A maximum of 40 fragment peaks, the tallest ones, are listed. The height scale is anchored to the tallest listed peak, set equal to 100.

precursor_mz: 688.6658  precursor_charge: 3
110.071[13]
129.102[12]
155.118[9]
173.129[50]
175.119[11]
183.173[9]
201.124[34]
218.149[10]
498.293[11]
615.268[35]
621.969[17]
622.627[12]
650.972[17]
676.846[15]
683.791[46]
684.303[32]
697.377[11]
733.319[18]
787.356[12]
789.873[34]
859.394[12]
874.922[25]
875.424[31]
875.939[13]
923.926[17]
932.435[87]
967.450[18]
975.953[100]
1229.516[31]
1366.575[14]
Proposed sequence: LSN(+0.98)GLLVHGPQC(+57.02)HSESEAK
Match probability: 0.98
Monoisotopic mass: 2062.9742 Da; Mass error: +0.7 ppm; Bond coverage: 10 of 18; Organism: Mus musculus
Matched peaks:
110.071[13] <imm(H)>
129.102[12] <y1-H2O>
155.118[9] <?>
173.129[50] <a2>
175.119[11] <?>
183.173[9] <?>
201.124[34] <b2>
218.149[10] <y2>
498.293[11] <?>
615.268[35] <y11++>
621.969[17] <?>
622.627[12] <?>
650.972[17] <y18+++>
676.846[15] <?>
683.791[46] <y12++>
684.303[32] <?>
697.377[11] <?>
733.319[18] <y13++>
787.356[12] <y7>
789.873[34] <y14++>
859.394[12] <b16++>
874.922[25] <y16++>
875.424[31] <y16++ 13C>
875.939[13] <?>
923.926[17] <b17++>
932.435[87] <y17++>
967.450[18] <y18-NH3++>
975.953[100] <y18++>
1229.516[31] <y11>
1366.575[14] <y12>

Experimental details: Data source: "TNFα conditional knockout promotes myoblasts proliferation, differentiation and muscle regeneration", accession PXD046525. The sample under study is from Mus musculus. Conditions of this sample: material: primary myoblasts; genotype: floxed control (Tnf flox); time: 2 days differentiation; extract: nuclear protein fraction. enzyme=trypsin. MS instrument: Orbitrap Exploris 480 | fragmentation: HCD.